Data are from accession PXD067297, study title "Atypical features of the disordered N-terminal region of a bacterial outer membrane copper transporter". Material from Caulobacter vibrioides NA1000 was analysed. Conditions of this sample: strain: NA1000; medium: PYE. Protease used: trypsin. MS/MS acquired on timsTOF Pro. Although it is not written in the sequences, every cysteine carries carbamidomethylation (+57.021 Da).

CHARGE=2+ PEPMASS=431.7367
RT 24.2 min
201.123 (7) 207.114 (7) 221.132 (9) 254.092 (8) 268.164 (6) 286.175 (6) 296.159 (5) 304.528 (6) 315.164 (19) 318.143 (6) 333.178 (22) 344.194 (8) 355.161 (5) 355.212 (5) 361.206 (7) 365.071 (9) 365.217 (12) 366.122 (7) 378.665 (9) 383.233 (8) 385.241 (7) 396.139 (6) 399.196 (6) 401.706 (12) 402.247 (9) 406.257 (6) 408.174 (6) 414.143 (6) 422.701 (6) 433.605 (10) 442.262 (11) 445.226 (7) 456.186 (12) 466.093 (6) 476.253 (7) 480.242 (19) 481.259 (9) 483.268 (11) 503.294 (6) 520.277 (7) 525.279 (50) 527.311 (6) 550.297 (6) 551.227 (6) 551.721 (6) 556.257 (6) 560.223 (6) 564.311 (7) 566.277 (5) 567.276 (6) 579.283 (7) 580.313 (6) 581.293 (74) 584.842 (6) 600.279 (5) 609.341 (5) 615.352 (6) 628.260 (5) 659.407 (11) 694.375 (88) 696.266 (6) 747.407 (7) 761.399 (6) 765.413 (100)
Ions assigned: 333.178 y3+ +EGK, 480.242 y4+ +F, 581.293 y5+ +T, 694.375 y6+ +I, 765.413 y7+ +A, 383.233 b4+, 315.164 y3-H2O+, 747.407 y7-H2O+, 365.217 b4-H2O+, 268.164 AIT-H2O internal, 286.175 AIT internal
Peptide: PAITFEGK - firm
Theoretical neutral mass: 861.4596 Da | Error: -0.9 ppm | Intensity explained: 47% | Bond coverage: 5 of 7 | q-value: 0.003 | Species: Caulobacter vibrioides | Precursor neutral mass: 861.459 Da | Residues the ladder does not order: E6-K8